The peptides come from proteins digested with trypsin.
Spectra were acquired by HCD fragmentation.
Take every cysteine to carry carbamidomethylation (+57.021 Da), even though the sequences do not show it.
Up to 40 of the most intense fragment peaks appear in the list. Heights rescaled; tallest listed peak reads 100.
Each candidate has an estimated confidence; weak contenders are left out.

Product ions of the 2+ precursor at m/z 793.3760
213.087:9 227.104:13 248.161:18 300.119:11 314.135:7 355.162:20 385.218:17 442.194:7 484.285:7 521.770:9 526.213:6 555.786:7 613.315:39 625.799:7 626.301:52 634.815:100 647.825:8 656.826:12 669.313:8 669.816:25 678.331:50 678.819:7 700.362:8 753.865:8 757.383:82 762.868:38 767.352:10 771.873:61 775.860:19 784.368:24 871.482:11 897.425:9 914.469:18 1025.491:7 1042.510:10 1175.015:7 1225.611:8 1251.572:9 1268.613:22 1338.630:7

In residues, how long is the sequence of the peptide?
It has 14 residues.

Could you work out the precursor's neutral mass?
1584.737 Da, i.e. (m/z − 1.00728) × 2.

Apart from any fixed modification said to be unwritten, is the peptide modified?
Yes, the peptide is modified: citrullination on R7.

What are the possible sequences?
1. ETSPEQR[+0.9840]GSEVHTK 95%

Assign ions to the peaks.
y(2)+ = 248.16 | y(3)+ = 385.22 | y(4)+ = 484.29 | y(6)+ = 700.36 | y(7)+ = 757.38 | y(8)+ = 914.47 | y(9)+ = 1042.51 | y(9)++ = 521.77 | y(11)+ = 1268.61 | y(11)++ = 634.82 | y(12)++ = 678.33 | y(9)-NH3+ = 1025.49 | y(11)-H2O++ = 625.80 | y(11)-NH3++ = 626.30 | y(12)-NH3+ = 1338.63 | y(12)-NH3++ = 669.82 | b(2)-H2O+ = 213.09 | b(3)-H2O+ = 300.12 | b(5)-H2O+ = 526.21 | prec-H2O++ = 784.37 | internal PE = 227.10 | internal SPE = 314.14 | internal PEQ = 355.16 | internal SPEQ = 442.19

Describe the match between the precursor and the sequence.
Expected m/z 793.3763; deviation -0.3 ppm.

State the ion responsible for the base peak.
The m/z 634.815 peak is y(11)++, meaning the last 11 residues (PEQRGSEVHTK), charge 2+.

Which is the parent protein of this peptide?
Desmin (DES, P17661), residues 430 to 443.

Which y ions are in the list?
y2, y3, y4, y6, y7, y8, y9, y11 and y12.